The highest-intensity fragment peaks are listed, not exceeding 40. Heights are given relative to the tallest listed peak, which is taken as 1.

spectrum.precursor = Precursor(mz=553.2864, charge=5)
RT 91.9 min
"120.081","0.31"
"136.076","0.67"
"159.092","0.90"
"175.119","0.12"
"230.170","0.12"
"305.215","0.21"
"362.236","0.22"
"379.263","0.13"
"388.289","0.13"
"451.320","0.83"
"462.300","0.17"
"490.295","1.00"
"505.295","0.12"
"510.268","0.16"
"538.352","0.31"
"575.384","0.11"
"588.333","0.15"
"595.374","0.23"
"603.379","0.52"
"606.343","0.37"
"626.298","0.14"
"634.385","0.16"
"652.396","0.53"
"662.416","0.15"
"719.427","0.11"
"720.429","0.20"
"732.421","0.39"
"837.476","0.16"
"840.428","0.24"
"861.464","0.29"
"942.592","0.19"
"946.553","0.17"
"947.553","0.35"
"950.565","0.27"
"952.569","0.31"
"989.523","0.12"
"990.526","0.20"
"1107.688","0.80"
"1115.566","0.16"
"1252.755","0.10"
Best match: [TMTpro]-GQIEEAGWSYVGGWTGQGGSK[TMTpro] (secure)
Modified residues: a TMTpro tag on the N-terminus and a TMTpro tag on K21
Chemical formula: C111[13C]14H186N28[15N]4O38
Calculated mass: 2761.3957 Da
Intensity explained: 58%
Backbone bonds with an ion: 11 of 20
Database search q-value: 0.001
Source protein: ATP-dependent 6-phosphofructokinase, muscle type (Pfkm, P47858)
Position in protein: 446-466
Species: Rattus norvegicus
Residues the ladder does not order: A6-G7, W8-T15, G16-Q17
Identified fragments: 136.08: imm(Y), 159.09: imm(W), 305.22: whole tag, 362.24: b(1), 451.32: y(1), 462.30: a(2), 490.30: b(2), 538.35: y(2), 575.38: a(3), 595.37: y(3), 603.38: b(3), 634.39: y(4)-18, 652.40: y(4), 732.42: b(4), 837.48: y(6), 861.46: b(5), 989.52: b(7)

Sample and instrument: organism=Rattus norvegicus. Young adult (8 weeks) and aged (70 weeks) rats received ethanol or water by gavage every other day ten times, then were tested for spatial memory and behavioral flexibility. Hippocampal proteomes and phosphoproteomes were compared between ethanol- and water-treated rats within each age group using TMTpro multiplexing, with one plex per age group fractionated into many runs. Sample details: material: hippocampus; time: young adult (8 weeks old at start); tmt mix: ethanol gavage and water gavage rats; fraction: 4. Digestion: trypsin. Instrument for these spectra: Q Exactive HF.